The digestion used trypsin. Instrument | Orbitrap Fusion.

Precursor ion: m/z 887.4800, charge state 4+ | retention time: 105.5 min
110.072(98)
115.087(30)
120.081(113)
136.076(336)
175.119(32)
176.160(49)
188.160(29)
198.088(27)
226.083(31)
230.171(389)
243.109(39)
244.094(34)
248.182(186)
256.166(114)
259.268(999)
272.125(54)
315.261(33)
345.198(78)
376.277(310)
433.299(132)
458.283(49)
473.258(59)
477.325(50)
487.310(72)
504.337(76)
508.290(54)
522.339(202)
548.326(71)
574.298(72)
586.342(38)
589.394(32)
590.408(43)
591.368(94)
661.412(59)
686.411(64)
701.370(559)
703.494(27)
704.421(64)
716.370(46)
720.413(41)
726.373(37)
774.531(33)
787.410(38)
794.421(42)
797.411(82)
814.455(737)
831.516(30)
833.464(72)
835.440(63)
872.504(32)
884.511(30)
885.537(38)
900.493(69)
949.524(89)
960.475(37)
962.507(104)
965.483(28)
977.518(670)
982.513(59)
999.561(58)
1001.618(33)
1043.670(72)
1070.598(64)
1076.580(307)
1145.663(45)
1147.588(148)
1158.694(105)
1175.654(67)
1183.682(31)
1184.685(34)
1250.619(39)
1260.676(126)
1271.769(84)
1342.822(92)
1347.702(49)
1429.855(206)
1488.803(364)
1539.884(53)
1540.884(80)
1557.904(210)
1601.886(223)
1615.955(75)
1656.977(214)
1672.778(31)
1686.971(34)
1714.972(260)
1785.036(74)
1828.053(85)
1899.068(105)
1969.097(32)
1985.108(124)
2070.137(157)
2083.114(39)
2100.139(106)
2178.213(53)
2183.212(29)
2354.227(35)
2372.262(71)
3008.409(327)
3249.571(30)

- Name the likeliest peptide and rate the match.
  [TMT6plex]-DQLDLYVVGDVDSNQVQSAIDK[TMT6plex]YFK[TMT6plex] 99%

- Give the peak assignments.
    814.455 b(5)+
  977.518 b(6)+
  701.370 b(4)+
  230.171 intact tag
  136.076 imm. Y
  376.277 y(1)+
  1076.580 b(7)+
  1656.977 y(10)+
  1557.904 y(9)+
  1429.855 y(8)+
  522.339 y(4)++
  256.166 int. VVG
  120.081 imm. F
  1158.694 y(5)+
  1899.068 y(12)+
  1342.822 y(7)+
  949.524 y(21)+++
  1540.884 y(9)-NH3+
  345.198 b(1)+
  1785.036 y(11)+
  1043.670 y(4)+
  2372.262 y(17)+
  1175.654 b(8)+
  686.411 y(3)+
  473.258 b(2)+
  272.125 int. VGD
  1347.702 b(10)+
  243.109 int. NQ
  2083.114 y(14)-H2O+
  586.342 b(3)+
  1969.097 y(13)-NH3+
  884.511 y(11)-NH3++

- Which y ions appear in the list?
  y1, y3, y4, y5, y7, y8, y9, y10, y11, y12, y17 and y21.

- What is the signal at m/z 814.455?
  The annotation at m/z 814.455 is b(5)+, which stands for the first 5 residues (DQLDL), charge 1+.